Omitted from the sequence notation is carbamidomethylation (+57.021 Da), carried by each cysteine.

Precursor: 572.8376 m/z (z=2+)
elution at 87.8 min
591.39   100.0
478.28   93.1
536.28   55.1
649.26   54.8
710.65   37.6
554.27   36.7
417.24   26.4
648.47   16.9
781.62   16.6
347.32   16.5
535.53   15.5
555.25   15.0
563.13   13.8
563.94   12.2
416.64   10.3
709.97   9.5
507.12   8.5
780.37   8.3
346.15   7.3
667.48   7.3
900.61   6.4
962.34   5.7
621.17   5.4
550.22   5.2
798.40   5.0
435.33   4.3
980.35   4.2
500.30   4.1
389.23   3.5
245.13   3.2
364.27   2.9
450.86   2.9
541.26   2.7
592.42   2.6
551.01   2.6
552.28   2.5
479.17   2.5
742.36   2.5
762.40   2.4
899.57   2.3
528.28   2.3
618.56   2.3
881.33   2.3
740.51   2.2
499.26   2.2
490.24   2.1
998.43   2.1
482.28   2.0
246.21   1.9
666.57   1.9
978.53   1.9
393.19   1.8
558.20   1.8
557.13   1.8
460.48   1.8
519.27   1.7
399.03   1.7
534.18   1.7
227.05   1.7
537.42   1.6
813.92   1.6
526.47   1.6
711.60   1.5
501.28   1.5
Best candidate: TFVSTLLVHK
Assignment confidence: 35%
Could also be: something unlisted (confidence 65%)
Neutral mass: 1143.661 Da
Annotated peaks: b4-18 = 417.24, b4 = 435.33, y4-18 = 478.28, b5 = 536.28, b5 isotope = 537.42, b6 = 649.26, y6 = 710.65, y6 isotope = 711.60, b7 = 762.40, y7-17 = 780.37, b9 = 998.43

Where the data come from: The biological source of the sample is Saccharomyces cerevisiae. Conditions of this sample: material: daughter cells; treatment: alpha-factor synchronization; time: one cell cycle after G1 release; fraction: fraction 2. Digestion: trypsin. The measurements were made on LTQ Orbitrap. Fragment tolerance: 0.5 m/z.